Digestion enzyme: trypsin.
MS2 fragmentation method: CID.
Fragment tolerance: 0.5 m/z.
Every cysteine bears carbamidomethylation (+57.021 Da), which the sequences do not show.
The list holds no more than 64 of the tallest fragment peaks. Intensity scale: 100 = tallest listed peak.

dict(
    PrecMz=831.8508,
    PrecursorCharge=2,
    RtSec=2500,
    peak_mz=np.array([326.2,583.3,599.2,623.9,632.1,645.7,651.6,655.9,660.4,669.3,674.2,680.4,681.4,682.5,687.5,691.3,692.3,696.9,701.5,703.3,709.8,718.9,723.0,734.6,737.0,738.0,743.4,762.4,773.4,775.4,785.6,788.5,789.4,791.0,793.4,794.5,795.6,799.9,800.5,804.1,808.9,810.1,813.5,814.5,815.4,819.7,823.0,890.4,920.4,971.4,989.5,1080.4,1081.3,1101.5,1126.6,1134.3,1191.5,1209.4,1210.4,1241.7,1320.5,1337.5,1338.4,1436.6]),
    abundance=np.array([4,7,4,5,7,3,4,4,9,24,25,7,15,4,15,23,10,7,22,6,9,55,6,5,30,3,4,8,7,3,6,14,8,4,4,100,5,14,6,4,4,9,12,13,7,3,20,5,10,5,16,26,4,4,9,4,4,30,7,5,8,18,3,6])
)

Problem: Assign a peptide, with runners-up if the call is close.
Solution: LLVQECM[+15.9949]VHDCADG (very high, 99%)

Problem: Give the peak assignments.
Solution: 674.2 y(6); 773.4 y(7); 920.4 y(8); 1080.4 y(9); 1209.4 y(10); 1337.5 y(11); 669.3 y(11)(2+); 1436.6 y(12); 718.9 y(12)(2+); 775.4 y(13)(2+); 326.2 b(3); 583.3 b(5); 743.4 b(6); 890.4 b(7); 989.5 b(8); 1126.6 b(9); 1241.7 b(10); 701.5 b(11)(2+); 737.0 b(12)(2+); 794.5 b(13)(2+); 1191.5 y(10)-18; 1320.5 y(11)-17; 660.4 y(11)-18(2+); 709.8 y(12)-18(2+); 971.4 b(8)-18; 823.0 p-18(2+); 1081.3 y(9) iso1; 1210.4 y(10) iso1; 1338.4 y(11) iso1

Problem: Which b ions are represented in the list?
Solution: b3, b5, b6, b7, b8, b9, b10, b11, b12 and b13.

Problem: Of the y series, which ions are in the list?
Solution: y6, y7, y8, y9, y10, y11, y12 and y13.